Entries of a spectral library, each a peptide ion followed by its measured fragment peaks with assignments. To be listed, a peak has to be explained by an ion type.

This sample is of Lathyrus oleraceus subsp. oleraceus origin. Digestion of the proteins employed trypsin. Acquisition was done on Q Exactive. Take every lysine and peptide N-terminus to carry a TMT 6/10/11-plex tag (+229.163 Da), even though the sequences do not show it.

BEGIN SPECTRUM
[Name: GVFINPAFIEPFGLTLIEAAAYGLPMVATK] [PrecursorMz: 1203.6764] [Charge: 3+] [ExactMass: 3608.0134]
#mz, norm. int., Ion
120.0809, 13, imm(F)
169.0972, 4, int. PA
201.1055, 7, int. PM-CO
215.1391, 4, int. LT
217.1335, 14, int. PF-CO
229.1004, 9, int. PM
230.1701, 21, tag ion
233.1648, 3, int. FI-CO
243.1339, 5, int. IE
245.1284, 13, int. PF
254.1497, 6, int. GLT-H2O
261.1595, 3, int. FI
268.1661, 3, int. GLP
272.1601, 3, int. GLT
287.1910, 3, b1+
302.1498, 32, int. PFG
316.1650, 4, int. PAF
328.1671, 9, int. PMV
358.2650, 5, a2+
376.2755, 22, y1+
386.2601, 15, b2+
399.2054, 4, int. GLPM
415.2343, 8, int. PFGL
477.3236, 28, y2+
505.3336, 5, a3+
516.2809, 7, int. PFGLT
533.3286, 31, b3+
548.3607, 33, y3+
558.2921, 4, int. PAFIE
618.4180, 8, a4+
629.3666, 3, int. PFGLTL
646.4119, 24, b4+
647.4243, 17, y4+
732.4622, 6, a5+
760.4551, 97, b5+
857.5098, 37, b6+
875.5219, 84, y6+
900.5516, 5, a7+
911.5193, 3, b7-NH3+
928.5452, 89, b7+
988.6036, 9, y7+
1045.6288, 27, y8+
1047.6221, 18, a8+
1075.6145, 89, b8+
1160.7078, 4, a9+
1188.6982, 49, b9+
1208.6920, 13, y9+
1279.7262, 6, y10+
1289.7482, 4, a10+
1317.7421, 100, b10+
END SPECTRUM
How sure: high